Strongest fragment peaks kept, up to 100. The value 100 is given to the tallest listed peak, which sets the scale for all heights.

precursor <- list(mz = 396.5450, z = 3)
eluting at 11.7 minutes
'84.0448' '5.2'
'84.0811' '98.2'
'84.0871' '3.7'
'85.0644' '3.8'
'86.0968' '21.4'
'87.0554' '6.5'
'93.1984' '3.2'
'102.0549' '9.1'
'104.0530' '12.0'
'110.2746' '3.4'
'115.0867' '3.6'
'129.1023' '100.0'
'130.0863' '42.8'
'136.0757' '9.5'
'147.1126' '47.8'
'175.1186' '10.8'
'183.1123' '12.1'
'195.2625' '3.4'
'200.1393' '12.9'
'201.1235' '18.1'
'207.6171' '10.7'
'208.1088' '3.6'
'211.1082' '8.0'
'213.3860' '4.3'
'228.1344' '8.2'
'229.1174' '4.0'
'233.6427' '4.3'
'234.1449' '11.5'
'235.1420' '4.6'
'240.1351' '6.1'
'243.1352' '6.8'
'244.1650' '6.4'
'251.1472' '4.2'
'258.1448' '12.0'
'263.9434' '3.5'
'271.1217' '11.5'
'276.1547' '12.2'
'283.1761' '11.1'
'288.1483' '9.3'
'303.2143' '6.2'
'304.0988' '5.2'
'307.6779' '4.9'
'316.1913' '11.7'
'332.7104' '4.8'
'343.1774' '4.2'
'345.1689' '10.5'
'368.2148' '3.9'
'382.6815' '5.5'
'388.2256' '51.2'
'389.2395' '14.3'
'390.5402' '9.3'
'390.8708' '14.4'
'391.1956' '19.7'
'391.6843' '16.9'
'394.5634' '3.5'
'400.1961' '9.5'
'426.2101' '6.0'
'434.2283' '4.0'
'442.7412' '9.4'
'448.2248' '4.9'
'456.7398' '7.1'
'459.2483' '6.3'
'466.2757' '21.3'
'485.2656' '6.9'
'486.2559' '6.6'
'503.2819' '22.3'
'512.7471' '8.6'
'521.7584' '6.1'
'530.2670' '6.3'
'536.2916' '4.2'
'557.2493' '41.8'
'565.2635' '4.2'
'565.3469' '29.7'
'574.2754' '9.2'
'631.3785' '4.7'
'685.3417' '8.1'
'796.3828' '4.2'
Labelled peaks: 129.1023 -> y1-H2O+ | 84.0811 -> imm(K-NH3) | 147.1126 -> y1+ | 130.0863 -> y1-NH3+ | 557.2493 -> b5+ | 503.2819 -> y4+ | 86.0968 -> imm(L/I) | 391.1956 -> b7-H2O++ | 391.6843 -> b7-NH3++ | 390.8708 -> parent-NH3+++ | 389.2395 -> y3+ | 200.1393 -> NL-CO internal | 276.1547 -> y2+ | 258.1448 -> y2-H2O+ | 104.0530 -> imm(M) | 316.1913 -> y5++ | 271.1217 -> b2-NH3+ | 345.1689 -> b3+ | 400.1961 -> b7++ | 390.5402 -> parent-H2O+++ | 288.1483 -> b2+ | 102.0549 -> imm(E) | 512.7471 -> b9-NH3++ | 228.1344 -> NL internal | 685.3417 -> b6+ | 456.7398 -> b8++ | 485.2656 -> y4-H2O+ | 243.1352 -> y4-H2O++ | 486.2559 -> y4-NH3+ | 87.0554 -> imm(N) | 426.2101 -> RGPD internal | 84.0448 -> imm(E-H2O) | 448.2248 -> b8-NH3++ | 307.6779 -> y5-NH3++ | 631.3785 -> y5+ | 343.1774 -> b6++
Match: MRGPDKNLEK - 0.99
Calculated monoisotopic mass: 1186.6128 Da
Share of listed intensity explained: 66%
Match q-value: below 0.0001
Measured neutral mass: 1186.613 Da

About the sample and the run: organism=Maribacter sp. MAR_2009_72. The sample: strain: MAR_2009_72 (DSM 29384); material: cells; medium: HaHa_100V with 0.3 g/L casamino acids; treatment: galactose; dose: 2 g/L; time: harvest at OD600 0.25. Proteins were cut into peptides with trypsin. Instrument: Q Exactive HF (fragmentation by HCD).